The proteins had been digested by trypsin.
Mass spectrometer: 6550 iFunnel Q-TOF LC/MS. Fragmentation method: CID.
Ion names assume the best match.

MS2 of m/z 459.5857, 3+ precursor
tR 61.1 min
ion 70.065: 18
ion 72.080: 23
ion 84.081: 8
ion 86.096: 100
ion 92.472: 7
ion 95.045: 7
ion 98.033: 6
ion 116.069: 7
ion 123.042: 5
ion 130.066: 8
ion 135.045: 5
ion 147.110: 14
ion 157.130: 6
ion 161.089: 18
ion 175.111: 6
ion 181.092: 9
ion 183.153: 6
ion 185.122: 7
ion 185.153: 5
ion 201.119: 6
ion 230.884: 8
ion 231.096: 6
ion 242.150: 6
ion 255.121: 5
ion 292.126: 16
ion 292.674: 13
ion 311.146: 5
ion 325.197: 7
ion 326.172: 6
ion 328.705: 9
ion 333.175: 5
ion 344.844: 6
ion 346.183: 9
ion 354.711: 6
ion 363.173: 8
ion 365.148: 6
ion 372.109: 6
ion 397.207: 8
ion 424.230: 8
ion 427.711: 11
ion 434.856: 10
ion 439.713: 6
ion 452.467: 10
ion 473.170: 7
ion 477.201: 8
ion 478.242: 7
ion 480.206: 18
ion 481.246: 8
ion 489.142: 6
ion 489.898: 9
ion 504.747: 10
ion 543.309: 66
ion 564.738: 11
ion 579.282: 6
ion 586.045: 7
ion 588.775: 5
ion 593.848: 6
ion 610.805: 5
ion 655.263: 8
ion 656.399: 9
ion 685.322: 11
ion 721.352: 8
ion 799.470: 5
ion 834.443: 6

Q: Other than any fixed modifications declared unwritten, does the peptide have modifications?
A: No, there is none to report.

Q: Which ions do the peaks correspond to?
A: 147.110 = y1 +K; 333.175 = y3 +DA; 543.309 = y5 +PL; 656.399 = y6 +L; 328.705 = y6²⁺; 480.206 = b4; 579.282 = b5 +V; 721.352 = b7 +AA; 834.443 = b8 +L; 242.150 = internal VAA; 326.172 = internal PLD; 397.207 = internal PLDA; 70.065 = imm. P; 72.080 = imm. V; 84.081 = imm. K-NH3; 86.096 = imm. L/I

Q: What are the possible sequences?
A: {"STYQVAALPLDAK": "confident"}

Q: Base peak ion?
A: The identity of the m/z 86.096 peak is imm. L/I: the immonium ion of leucine or isoleucine.

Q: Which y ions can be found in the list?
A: y1, y3, y5 and y6.